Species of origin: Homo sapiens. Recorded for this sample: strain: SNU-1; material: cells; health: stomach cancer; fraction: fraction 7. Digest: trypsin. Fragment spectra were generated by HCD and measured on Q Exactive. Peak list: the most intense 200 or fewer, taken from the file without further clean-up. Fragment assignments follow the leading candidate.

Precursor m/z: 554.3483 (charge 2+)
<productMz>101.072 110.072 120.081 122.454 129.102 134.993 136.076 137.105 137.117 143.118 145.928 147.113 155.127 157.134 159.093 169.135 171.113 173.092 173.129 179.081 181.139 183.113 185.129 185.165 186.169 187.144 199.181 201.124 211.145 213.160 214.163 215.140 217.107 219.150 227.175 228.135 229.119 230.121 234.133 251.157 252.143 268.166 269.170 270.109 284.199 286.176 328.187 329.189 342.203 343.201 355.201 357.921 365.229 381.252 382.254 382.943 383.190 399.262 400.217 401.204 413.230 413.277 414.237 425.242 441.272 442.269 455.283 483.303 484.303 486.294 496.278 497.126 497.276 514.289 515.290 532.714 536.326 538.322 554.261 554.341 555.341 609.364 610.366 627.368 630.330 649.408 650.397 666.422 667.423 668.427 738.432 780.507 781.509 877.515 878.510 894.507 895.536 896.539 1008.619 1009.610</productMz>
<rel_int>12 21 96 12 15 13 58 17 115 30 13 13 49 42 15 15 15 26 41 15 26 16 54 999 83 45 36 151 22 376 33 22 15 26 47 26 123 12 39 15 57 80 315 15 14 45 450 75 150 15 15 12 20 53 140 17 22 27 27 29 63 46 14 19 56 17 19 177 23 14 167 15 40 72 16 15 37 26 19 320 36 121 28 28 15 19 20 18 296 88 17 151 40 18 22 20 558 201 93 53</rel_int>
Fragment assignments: y1 155.127, y2 269.170, y3 382.254, y4 483.303, y6 667.423, y7 780.507, y8 895.536, y9 1008.619, b2 213.160, b3 328.187, b4 441.272, y1-H2O 137.117, y2-NH3 252.143, y3-NH3 365.229, y5-H2O 536.326, y6-H2O 649.408, y6-NH3 650.397, y8-NH3 878.510, a2 185.165, a4 413.277, internal IA-CO 157.134, internal AT 173.092, internal IA 185.129, internal TI-CO 187.144, internal II-CO 199.181, internal LD-CO 201.124, internal TI 215.140, internal II 227.175, internal IN 228.135, internal LD 229.119, internal IAT-H2O 268.166, internal IAT 286.176, internal LDI 342.203, internal IIAT 399.262, internal ATIN 400.217, a2 isotope 186.169, b2 isotope 214.163, internal LD isotope 230.121, b3 isotope 329.189, y4 isotope 484.303, y6 isotope 668.427, y7 isotope 781.509, y8 isotope 896.539
Leading candidate: VLDIIATINK[Label:13C(6)15N(2)]
Est. probability: 0.99
Modifications: a heavy SILAC label on K10 | Calculated monoisotopic mass: 1106.6791 Da | Precursor error: +2.7 ppm | Explained intensity: 74% | Species: Homo sapiens | Precursor neutral mass: 1106.682 Da | Order not fixed by the main ion series: I5-A6